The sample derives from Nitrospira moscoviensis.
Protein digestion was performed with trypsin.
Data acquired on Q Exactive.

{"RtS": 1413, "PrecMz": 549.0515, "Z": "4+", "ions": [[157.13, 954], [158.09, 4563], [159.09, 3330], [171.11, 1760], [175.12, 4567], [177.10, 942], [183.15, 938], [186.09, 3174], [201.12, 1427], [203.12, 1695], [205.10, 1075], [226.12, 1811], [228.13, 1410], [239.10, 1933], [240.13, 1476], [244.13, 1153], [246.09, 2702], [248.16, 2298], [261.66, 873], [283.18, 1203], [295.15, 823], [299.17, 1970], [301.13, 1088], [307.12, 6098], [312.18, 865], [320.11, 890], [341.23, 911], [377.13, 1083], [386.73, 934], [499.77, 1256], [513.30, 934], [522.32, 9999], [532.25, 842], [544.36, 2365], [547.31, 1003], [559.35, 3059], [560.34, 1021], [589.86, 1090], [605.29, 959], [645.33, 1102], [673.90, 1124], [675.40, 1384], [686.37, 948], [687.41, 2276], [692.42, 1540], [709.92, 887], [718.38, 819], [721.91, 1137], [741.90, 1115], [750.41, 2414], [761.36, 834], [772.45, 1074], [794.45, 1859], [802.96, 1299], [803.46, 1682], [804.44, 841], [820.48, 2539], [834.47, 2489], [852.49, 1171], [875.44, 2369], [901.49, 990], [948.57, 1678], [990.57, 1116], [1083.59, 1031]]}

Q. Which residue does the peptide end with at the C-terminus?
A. Residue: arginine (R).

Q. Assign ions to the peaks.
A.
522.32: y4
175.12: y1
158.09: y1-NH3
159.09: imm(W)
246.09: internal GGM
820.48: y7
299.17: internal QAV
794.45: y13-NH3(2+)
171.11: b2
803.46: y7-NH3
948.57: y8
692.42: y6
228.13: b3
675.40: y6-NH3
802.96: y13(2+)
852.49: y14(2+)
377.13: internal GGMM
320.11: internal GMM
709.92: y12(2+)
261.66: y4(2+)
312.18: y2
295.15: y2-NH3

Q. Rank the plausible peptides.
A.
  LGGMMVWDLNKKQAVPLHR | secure, 99%

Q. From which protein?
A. Putative Nitrite oxidoreductase, alpha subunit (NITMOv2_4033, A0A0K2GIJ5), residues 429 to 447; number of other genes with the same peptide: 4.

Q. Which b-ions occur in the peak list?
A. b2 and b3.

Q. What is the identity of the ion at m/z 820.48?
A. The m/z 820.48 peak is y7, meaning the last 7 residues (QAVPLHR), charge 1+.

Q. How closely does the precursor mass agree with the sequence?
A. Taking 549.0500 as the calculated m/z, the error equals +2.7 ppm.